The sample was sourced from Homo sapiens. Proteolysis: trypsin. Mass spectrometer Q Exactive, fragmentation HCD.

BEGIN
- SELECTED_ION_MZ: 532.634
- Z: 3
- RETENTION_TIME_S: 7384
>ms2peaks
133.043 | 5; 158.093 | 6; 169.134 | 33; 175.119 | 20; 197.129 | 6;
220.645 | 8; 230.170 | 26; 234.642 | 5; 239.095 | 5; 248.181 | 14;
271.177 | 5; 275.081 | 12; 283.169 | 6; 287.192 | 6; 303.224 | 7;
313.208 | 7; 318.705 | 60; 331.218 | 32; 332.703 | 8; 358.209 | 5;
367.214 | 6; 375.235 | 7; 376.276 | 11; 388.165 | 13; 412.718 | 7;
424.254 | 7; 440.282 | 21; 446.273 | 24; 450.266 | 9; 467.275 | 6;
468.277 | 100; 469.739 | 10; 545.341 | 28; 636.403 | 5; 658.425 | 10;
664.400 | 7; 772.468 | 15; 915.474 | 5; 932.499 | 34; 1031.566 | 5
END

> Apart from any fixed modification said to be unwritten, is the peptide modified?
Yes. Present: a TMT 6/10/11-plex tag on the N-terminus and carbamidomethylation on C5.

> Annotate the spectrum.
y1 +R at 175.119, y3 +SL at 375.235, y4 +A at 446.273, y5 +V at 545.341, y6 +L at 658.425, y7 +N at 772.468, y8 +C[Carbamidomethyl] at 932.499, y9 +V at 1031.566, b1 +[TMT6plex]-T at 331.218, b2 +H at 468.277, b2^2 at 234.642, b3^2 +P at 283.169, b4 +V at 664.400, b4^2 at 332.703, b5^2 +C[Carbamidomethyl] at 412.718, b6^2 +N at 469.739, y1-17 at 158.093, y2-17 at 271.177, y3-17 at 358.209, y8-17 at 915.474, b2-18 at 450.266, a1 at 303.224, a2 at 440.282, a4 at 636.403, internal PV-28 at 169.134, internal PV at 197.129, internal C[Carbamidomethyl]N at 275.081, internal C[Carbamidomethyl]NL at 388.165, imm. C(cam) at 133.043, cleaved tag at 230.170

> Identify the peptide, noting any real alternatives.
- [TMT6plex]-THPVC[Carbamidomethyl]NLVASLR, confident

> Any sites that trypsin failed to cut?
None.

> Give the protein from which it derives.
Ubiquitin conjugation factor E4 B (UBE4B, O95155), residues 559 to 570.

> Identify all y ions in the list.
y1, y3, y4, y5, y6, y7, y8 and y9.